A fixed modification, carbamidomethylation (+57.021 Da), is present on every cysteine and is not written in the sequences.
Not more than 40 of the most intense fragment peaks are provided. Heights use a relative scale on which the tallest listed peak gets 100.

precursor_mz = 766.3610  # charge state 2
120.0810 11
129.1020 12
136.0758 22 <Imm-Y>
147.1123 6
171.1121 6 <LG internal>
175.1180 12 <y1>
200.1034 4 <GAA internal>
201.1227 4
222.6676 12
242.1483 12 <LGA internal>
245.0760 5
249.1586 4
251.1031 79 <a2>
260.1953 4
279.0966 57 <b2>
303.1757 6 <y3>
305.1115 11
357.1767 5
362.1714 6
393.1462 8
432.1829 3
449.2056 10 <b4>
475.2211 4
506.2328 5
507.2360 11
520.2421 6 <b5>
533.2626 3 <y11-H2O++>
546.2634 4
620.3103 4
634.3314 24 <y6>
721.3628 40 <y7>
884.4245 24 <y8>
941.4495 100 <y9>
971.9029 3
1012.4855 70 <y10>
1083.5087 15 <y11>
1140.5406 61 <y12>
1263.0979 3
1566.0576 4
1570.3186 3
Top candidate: DYLGAAGYSPAYGAR
Probability correct: 0.99
Molecular formula: C69H98N18O22
Theoretical neutral mass: 1530.7103 Da
Error: -1.9 ppm
Matched intensity: 80%
Backbone bonds with an ion: 10 of 14
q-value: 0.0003
Protein's organism: Verticillium dahliae
Observed mass: 1530.707 Da
Residues the ladder does not order: D1-Y2, P10-Y12, G13-A14

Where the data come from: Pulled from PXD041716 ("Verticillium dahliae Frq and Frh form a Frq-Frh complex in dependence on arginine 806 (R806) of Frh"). Species sampled: Verticillium dahliae JR2. Recorded for this sample: strain: JR2; material: mycelium; medium: simulated xylem medium; time: 2 days; extract: GFP pull-down eluate. Digested with trypsin. Measurements were performed with Q Exactive HF as the instrument. Peaks come from MaxQuant's processed lists, in which most multiply charged fragments are given as 1+.